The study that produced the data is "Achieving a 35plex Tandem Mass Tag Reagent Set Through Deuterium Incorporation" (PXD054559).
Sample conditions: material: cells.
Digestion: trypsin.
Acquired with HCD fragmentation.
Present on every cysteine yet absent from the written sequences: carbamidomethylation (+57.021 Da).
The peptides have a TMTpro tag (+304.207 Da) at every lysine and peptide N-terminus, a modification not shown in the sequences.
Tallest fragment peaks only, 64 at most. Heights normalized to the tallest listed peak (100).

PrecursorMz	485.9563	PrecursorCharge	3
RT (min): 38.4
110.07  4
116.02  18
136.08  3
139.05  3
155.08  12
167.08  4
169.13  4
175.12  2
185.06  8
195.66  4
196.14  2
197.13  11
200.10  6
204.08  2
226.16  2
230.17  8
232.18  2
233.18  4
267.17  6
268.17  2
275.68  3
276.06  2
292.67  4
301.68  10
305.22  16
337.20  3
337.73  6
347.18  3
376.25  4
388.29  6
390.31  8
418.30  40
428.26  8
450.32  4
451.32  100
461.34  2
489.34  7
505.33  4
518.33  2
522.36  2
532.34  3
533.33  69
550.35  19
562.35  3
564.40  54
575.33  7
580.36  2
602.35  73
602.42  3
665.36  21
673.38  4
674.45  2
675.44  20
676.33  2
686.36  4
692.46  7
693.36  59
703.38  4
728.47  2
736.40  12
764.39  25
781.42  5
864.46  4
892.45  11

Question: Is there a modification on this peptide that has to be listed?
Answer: Negative.

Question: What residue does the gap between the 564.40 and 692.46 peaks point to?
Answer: Taking the difference yields 128.06, in agreement with glutamine (Q), residue mass 128.06.

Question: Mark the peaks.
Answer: 451.32 y1 +K | 226.16 y1++ | 564.40 y2 +L | 692.46 y3 +Q | 418.30 b1 +L | 533.33 b2 +D | 693.36 b3 +C | 764.39 b4 +A | 892.45 b5 +Q | 674.45 y3-H2O | 675.44 y3-NH3 | 390.31 a1 | 505.33 a2 | 665.36 a3 | 736.40 a4 | 864.46 a5 | 200.10 int. AQ | 276.06 int. DC | 305.22 intact tag

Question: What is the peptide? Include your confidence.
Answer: LDCAQLK (prob. 0.99)

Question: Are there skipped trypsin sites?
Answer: None present.

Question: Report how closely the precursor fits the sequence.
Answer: Against the calculated m/z of 485.9544, the error is +4.0 ppm.

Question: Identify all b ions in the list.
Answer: b1, b2, b3, b4 and b5.